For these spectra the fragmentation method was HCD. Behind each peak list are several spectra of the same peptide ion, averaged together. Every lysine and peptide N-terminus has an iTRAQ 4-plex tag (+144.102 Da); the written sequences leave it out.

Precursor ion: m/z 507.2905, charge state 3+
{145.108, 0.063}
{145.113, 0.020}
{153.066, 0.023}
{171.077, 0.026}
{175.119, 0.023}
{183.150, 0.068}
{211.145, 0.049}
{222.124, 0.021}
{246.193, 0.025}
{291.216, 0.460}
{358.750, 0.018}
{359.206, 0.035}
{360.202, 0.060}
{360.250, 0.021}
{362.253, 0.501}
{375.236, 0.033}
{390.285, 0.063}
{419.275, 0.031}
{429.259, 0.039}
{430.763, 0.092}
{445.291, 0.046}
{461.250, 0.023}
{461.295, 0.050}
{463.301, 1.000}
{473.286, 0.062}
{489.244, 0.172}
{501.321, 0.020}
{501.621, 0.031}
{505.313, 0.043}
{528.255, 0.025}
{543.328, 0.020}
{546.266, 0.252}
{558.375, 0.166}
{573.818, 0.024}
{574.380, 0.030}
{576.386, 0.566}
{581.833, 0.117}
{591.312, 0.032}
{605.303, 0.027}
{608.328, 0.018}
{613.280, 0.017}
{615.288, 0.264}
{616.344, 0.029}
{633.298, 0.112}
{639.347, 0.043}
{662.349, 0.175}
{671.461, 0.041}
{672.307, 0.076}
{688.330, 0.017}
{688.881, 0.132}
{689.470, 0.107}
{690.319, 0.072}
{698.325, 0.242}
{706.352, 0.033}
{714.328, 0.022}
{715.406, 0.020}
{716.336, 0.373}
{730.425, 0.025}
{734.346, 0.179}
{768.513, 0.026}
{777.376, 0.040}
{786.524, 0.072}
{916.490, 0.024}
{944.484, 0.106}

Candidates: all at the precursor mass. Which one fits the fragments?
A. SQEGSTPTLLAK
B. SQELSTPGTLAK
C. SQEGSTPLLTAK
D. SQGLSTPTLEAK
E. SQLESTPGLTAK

C: SQEGSTPLLTAK. The number of matched b and y ions is 9 for A, 6 for B, 12 for C, 4 for D and 7 for E.

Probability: 0.99
Labelled peaks: cleaved tag = 145.108, PL-CO internal = 183.150, PL internal = 211.145, y1 = 291.216, b2 = 360.202, y2 = 362.253, y3-H2O = 445.291, a3 = 461.250, y3 = 463.301, b3 = 489.244, parent-NH3+++ = 501.621, b4-H2O = 528.255, b4 = 546.266, y4-H2O = 558.375, y4 = 576.386, a5 = 605.303, b5-H2O = 615.288, b5 = 633.298, y5-H2O = 671.461, y5 = 689.470, a6 = 706.352, b6-H2O = 716.336, b6 = 734.346, y6-H2O = 768.513, y6 = 786.524, a8 = 916.490, b8 = 944.484